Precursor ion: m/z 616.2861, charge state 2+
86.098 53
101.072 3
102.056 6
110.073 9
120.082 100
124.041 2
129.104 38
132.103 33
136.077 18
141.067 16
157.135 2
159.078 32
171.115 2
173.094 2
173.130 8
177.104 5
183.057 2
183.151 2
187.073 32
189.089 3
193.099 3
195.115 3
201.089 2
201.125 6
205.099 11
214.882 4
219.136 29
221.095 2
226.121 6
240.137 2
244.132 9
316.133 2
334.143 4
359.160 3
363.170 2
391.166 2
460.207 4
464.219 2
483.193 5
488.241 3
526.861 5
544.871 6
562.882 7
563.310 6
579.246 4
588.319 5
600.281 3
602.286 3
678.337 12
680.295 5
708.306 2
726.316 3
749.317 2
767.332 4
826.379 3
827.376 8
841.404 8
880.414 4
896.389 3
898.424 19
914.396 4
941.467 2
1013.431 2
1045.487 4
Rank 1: GEFGYDKDTSL - 99%
Modified residues: none | Formula: C54H78N12O21 | Explained intensity: 70% | Backbone bonds with an ion: 7 of 10 | Precursor neutral mass: 1230.558 Da
Assigned peaks: immonium L/I (86.098) | immonium E (102.056) | immonium F (120.082) | y1 (132.103) | immonium Y (136.077) | a2 (159.078) | int FG-CO (177.104) | b2 (187.073) | int TS (189.089) | int GY-CO (193.099) | y2-H2O (201.125) | int FG (205.099) | y2 (219.136) | int GY (221.095) | int DK (244.132) | b3-H2O (316.133) | b3 (334.143) | int DKD (359.160) | a4 (363.170) | b4 (391.166) | int DKDT (460.207) | int GYDK (464.219) | int FGYD (483.193) | y5 (563.310) | y6 (678.337) | y7 (841.404) | y8-H2O (880.414) | y8 (898.424) | b9 (1013.431) | y9 (1045.487)

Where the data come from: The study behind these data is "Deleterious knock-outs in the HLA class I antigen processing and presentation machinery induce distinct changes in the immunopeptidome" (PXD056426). This sample is of Homo sapiens origin. Experimental condition: strain: HAP1; material: cultured cells; extract: HLA class I immunopeptides (W6/32 immunoprecipitation). There was no protease digestion in this experiment. The mass spectrometer used was Q Exactive HF, with HCD as the fragmentation method.